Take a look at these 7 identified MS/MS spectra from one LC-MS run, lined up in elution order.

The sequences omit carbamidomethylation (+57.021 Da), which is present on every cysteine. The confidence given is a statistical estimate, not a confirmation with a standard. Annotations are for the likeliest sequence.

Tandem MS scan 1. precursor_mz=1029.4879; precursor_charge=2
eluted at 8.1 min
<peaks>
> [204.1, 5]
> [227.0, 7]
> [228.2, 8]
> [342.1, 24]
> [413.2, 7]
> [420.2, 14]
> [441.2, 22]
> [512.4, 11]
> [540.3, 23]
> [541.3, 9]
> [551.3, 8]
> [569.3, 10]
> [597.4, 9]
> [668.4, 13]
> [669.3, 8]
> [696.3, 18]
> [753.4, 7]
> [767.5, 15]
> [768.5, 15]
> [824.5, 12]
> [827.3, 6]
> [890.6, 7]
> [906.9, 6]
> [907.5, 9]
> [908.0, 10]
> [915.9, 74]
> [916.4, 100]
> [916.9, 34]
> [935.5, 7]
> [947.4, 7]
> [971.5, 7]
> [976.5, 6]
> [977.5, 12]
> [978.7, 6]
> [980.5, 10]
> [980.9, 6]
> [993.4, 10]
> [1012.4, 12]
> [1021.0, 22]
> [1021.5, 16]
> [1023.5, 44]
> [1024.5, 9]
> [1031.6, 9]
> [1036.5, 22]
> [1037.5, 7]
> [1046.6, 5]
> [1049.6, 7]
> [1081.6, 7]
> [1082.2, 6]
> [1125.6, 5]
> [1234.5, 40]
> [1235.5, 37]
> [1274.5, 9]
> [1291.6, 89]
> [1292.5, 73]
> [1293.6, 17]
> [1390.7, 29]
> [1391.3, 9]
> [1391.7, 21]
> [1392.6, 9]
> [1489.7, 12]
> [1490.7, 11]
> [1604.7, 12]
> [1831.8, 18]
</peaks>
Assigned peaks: 204.1 [y2 +GK]; 420.2 [y4 +SE]; 993.4 [y9]; 1234.5 [y12 +PGS]; 1291.6 [y13 +G]; 1390.7 [y14 +V]; 1489.7 [y15 +V]; 1604.7 [y16 +D]; 915.9 [y18^2 +PE]; 228.2 [b2 +VK]; 668.4 [b6]; 767.5 [b7 +V]; 824.5 [b8 +G]; 976.5 [y9-NH3]; 1274.5 [y13-NH3]; 906.9 [y18-H2O^2]; 551.3 [b5-H2O]; 753.4 [b15-H2O^2]; 569.3 [b5 or y11^2]; 1235.5 [y12 13C]; 1292.5 [y13 13C]; 1490.7 [y15 13C]
Peptide call: VKPEDVVGPGSSQNEDSEGK (confident)
Mods: none

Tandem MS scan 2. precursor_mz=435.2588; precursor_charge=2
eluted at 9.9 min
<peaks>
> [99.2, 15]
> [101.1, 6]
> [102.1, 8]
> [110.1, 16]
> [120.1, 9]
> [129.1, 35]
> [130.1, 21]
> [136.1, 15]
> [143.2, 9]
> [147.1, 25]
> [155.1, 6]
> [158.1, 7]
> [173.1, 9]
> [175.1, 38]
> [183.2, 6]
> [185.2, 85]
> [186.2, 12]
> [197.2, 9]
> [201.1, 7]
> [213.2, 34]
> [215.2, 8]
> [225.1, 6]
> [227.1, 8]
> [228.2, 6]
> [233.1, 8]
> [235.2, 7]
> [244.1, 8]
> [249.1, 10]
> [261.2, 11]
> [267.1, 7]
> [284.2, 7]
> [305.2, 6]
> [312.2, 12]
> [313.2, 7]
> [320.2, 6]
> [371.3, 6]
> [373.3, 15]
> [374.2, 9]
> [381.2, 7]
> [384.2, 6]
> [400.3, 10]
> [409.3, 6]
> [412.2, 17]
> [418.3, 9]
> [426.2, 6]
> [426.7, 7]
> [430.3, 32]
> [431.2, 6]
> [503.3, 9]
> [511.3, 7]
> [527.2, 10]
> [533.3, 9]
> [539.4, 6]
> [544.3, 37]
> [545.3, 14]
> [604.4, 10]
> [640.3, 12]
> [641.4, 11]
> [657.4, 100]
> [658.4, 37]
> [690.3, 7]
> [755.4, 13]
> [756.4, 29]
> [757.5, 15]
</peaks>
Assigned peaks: 147.1 [y1 +K]; 373.3 [y3 +PE]; 430.3 [y4 +G]; 544.3 [y5 +N]; 657.4 [y6 +I]; 756.4 [y7 +V]; 213.2 [b2 +LV]; 129.1 [y1-H2O]; 527.2 [y5-NH3]; 640.3 [y6-NH3]; 185.2 [a2]; 431.2 [y4 13C]; 545.3 [y5 13C]; 658.4 [y6 13C]; 757.5 [y7 13C]
Peptide call: LVINGPEK (confident)
Mods: none

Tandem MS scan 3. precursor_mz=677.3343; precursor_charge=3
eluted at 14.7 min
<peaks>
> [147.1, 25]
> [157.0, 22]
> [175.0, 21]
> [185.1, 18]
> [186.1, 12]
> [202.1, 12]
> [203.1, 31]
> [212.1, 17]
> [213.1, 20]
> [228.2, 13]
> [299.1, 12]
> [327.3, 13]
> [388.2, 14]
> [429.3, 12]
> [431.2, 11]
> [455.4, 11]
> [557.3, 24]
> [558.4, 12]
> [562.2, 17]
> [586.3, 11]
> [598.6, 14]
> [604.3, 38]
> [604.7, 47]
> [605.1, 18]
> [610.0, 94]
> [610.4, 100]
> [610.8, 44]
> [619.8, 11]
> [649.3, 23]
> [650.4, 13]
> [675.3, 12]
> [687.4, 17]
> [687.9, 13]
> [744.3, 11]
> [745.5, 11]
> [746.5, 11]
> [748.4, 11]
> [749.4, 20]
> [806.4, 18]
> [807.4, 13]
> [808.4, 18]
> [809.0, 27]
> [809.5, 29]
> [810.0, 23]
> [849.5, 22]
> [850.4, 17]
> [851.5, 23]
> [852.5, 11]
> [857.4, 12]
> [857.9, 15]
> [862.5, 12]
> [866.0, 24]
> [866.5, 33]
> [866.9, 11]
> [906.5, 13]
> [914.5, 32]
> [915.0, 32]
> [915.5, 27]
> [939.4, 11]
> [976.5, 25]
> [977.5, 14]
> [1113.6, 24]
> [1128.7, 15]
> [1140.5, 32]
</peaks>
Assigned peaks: 147.1 [y1 +K]; 388.2 [y3 +IK]; 862.5 [y7]; 976.5 [y8 +N]; 1113.6 [y9 +H]; 557.3 [y9^2]; 687.4 [y11^2 +FI]; 809.0 [y14^2 +SGV]; 866.0 [y15^2 +N]; 914.5 [y16^2 +P]; 610.4 [y16^3]; 203.1 [b2 +SD]; 744.3 [y6-NH3]; 185.1 [b2-H2O]; 748.4 [b14-H2O^2]; 175.0 [a2]; 977.5 [y8 13C]
Peptide call: SDPNSGVFIHNTDEEIKK (confident)
Mods: none

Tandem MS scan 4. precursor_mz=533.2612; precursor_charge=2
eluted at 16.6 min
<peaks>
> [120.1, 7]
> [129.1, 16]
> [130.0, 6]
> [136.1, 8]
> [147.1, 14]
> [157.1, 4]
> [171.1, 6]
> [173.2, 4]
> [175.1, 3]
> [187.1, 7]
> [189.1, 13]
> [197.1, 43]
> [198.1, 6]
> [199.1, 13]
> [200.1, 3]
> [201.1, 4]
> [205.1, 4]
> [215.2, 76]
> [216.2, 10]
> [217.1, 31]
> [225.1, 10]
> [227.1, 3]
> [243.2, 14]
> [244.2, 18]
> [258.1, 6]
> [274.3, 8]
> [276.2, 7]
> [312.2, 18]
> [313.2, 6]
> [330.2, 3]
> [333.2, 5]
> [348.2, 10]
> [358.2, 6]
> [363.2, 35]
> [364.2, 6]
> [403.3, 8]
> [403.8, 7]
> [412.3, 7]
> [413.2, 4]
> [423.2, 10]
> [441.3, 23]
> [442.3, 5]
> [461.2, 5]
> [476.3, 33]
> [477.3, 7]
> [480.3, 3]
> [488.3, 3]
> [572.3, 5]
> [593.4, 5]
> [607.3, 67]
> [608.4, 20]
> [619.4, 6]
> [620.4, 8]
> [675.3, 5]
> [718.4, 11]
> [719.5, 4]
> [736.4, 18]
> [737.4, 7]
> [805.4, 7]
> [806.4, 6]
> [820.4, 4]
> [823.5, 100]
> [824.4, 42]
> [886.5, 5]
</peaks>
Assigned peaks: 147.1 [y1 +K]; 276.2 [y2 +E]; 363.2 [y3 +S]; 476.3 [y4 +L]; 607.3 [y5 +M]; 736.4 [y6 +E]; 823.5 [y7 +S]; 412.3 [y7^2]; 243.2 [b2 +EI]; 330.2 [b3 +S]; 129.1 [y1-H2O]; 258.1 [y2-H2O]; 718.4 [y6-H2O]; 805.4 [y7-H2O]; 403.3 [y7-H2O^2]; 225.1 [b2-H2O]; 312.2 [b3-H2O]; 441.3 [b4-H2O]; 572.3 [b5-H2O]; 215.2 [a2]; 364.2 [y3 13C]; 442.3 [b4-H2O 13C]; 477.3 [y4 13C]; 608.4 [y5 13C]; 737.4 [y6 13C]; 824.4 [y7 13C]
Peptide call: EISEMLSEK (confident)
Mods: none

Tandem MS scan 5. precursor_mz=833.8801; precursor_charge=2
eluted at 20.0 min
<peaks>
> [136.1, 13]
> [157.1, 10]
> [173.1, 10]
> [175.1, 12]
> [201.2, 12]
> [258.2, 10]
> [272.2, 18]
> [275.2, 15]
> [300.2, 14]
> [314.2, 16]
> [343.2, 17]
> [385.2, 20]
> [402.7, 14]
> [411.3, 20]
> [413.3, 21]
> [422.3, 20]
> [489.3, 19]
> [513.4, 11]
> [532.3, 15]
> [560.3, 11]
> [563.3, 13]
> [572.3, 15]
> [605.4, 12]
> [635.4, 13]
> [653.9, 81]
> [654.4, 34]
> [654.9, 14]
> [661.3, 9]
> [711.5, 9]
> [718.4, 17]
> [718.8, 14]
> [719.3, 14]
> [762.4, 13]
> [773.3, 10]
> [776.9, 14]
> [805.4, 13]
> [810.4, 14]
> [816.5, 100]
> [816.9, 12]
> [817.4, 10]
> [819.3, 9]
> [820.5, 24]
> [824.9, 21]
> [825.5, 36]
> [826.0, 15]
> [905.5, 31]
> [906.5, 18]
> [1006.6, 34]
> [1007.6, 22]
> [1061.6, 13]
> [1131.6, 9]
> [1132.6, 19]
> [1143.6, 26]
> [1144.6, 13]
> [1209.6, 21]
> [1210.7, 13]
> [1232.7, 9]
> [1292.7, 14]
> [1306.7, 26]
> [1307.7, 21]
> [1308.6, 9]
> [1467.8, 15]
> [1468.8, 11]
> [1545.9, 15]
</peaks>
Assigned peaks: 489.3 [y4]; 905.5 [y8]; 1006.6 [y9 +T]; 1143.6 [y10 +H]; 572.3 [y10^2]; 1306.7 [y11 +Y]; 653.9 [y11^2]; 661.3 [b6]; 762.4 [b7 +T]; 819.3 [b8 +G]; 532.3 [b10^2 +ML]; 157.1 [y1-H2O]; 272.2 [b3-H2O]; 343.2 [b4-H2O]; 175.1 [a2 or y1]; 824.9 [precursor-H2O^2]; 136.1 [imm. Y]; 906.5 [y8 13C]; 1007.6 [y9 13C]; 1144.6 [y10 13C]; 1307.7 [y11 13C]
Peptide call: DSSAYHTGMLDINSR (confident)
Mods: none

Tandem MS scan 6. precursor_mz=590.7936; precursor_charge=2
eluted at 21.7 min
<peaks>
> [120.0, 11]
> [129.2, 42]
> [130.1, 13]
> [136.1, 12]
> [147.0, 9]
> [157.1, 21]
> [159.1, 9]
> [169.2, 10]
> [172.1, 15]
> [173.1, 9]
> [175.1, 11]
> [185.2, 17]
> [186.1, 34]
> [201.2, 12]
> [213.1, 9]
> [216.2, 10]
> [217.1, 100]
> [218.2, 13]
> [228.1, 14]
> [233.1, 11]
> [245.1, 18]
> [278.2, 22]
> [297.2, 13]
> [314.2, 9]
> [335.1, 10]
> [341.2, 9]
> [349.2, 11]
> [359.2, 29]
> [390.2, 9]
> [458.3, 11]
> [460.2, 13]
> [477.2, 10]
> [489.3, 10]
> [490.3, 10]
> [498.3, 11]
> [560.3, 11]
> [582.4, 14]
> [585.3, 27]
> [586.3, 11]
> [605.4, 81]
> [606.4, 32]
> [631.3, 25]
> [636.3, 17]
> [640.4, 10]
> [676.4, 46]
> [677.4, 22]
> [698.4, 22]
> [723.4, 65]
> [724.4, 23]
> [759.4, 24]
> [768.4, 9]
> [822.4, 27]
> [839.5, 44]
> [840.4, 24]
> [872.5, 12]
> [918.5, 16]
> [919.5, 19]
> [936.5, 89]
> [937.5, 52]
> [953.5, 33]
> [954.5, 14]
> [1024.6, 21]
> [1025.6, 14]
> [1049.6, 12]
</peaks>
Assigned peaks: 175.1 [y1 +R]; 489.3 [y4 +QGE]; 636.3 [y5 +F]; 723.4 [y6 +S]; 822.4 [y7 +V]; 936.5 [y8 +N]; 1049.6 [y9 +I]; 245.1 [b2 +MI]; 359.2 [b3 +N]; 458.3 [b4 +V]; 157.1 [y1-H2O]; 918.5 [y8-H2O]; 919.5 [y8-NH3]; 341.2 [b3-H2O]; 217.1 [a2]; 120.0 [imm. F]; 724.4 [y6 13C]; 937.5 [y8 13C]
Peptide call: MINVSFQGER (confident)
Mods: none

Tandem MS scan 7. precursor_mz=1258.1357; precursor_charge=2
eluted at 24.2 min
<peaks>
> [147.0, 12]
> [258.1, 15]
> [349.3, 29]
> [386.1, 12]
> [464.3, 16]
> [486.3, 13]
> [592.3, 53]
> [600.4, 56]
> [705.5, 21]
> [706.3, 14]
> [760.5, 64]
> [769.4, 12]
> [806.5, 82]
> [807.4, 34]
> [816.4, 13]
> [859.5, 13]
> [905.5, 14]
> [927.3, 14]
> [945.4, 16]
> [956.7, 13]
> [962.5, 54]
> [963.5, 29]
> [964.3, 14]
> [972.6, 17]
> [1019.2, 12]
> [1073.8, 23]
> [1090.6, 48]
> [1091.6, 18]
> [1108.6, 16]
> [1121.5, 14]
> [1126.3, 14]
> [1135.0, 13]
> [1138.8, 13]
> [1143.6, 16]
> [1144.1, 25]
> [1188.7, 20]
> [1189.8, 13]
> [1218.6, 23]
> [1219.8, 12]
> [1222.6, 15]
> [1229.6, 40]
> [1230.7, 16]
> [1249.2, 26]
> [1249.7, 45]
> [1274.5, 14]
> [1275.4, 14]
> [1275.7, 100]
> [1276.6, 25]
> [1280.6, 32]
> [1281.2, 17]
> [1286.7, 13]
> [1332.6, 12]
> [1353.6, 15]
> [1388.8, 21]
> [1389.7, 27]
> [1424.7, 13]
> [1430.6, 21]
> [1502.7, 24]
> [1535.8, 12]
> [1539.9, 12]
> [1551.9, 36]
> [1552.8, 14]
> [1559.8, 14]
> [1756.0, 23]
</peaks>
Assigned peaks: 147.0 [y1 +K]; 600.4 [y5]; 760.5 [y6 +C]; 859.5 [y7 +V]; 972.6 [y8 +L]; 1229.6 [y10 +PC]; 1430.6 [y12 +NS]; 1559.8 [y13 +E]; 1143.6 [y20^2]; 956.7 [b9]; 1286.7 [b12 +ENS]; 1756.0 [b16]; 258.1 [y2-NH3]; 386.1 [y3-H2O]; 486.3 [y4-NH3]; 1249.2 [precursor-H2O^2]; 1230.7 [y10 13C]
Peptide call: KTPISTQSIENSPCLVCPVEQK (fairly confident)
Mods: only the fixed ones

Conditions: Sample organism: Nitrosopumilus maritimus SCM1. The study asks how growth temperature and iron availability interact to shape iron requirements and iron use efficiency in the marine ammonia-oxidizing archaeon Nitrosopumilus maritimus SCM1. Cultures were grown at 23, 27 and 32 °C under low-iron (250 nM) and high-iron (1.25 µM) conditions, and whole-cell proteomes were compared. Sample details: strain: SCM1; material: whole cells; medium: trace metal clean medium with 1 mM ammonia. Protease used: trypsin. The instrument was Orbitrap Fusion. Fragment tolerance: 0.5 m/z.